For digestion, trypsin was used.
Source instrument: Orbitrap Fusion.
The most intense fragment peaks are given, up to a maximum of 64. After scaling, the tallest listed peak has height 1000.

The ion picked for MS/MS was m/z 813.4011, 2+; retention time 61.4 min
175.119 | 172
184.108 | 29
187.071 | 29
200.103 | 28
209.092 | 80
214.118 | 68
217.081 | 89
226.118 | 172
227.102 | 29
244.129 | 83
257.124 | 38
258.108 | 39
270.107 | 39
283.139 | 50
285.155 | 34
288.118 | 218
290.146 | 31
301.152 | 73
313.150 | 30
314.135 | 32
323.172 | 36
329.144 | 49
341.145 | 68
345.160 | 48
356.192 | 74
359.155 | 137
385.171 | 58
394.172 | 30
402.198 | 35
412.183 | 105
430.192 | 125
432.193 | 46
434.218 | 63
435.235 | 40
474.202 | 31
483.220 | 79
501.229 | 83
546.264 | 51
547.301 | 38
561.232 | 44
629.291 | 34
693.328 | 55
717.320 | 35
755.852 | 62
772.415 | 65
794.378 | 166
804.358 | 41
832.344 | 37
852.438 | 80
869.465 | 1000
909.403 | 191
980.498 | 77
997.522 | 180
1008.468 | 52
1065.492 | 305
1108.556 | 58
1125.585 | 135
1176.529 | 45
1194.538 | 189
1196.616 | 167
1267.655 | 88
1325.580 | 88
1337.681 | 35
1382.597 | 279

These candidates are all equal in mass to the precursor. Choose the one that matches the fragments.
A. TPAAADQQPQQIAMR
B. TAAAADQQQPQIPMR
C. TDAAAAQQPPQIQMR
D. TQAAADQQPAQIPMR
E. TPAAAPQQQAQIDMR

TDAAAAQQPPQIQMR, labeled C.

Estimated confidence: 99%
Marked peaks:
- 175.119: y1
- 187.071: DA internal
- 200.103: AQ internal
- 214.118: AAA internal
- 217.081: b2
- 226.118: QP internal
- 257.124: QQ internal
- 258.108: DAA internal
- 270.107: b3-H2O
- 285.155: AAAA internal
- 288.118: b3
- 323.172: QPP internal
- 329.144: DAAA internal
- 341.145: b4-H2O
- 359.155: b4
- 402.198: a5
- 412.183: b5-H2O
- 430.192: b5
- 434.218: y3
- 435.235: y7^2+
- 483.220: b6-H2O
- 501.229: b6
- 547.301: y4
- 629.291: b7
- 772.415: y6
- 852.438: y7-NH3
- 869.465: y7
- 980.498: y8-NH3
- 997.522: y8
- 1108.556: y9-NH3
- 1125.585: y9
- 1196.616: y10
- 1267.655: y11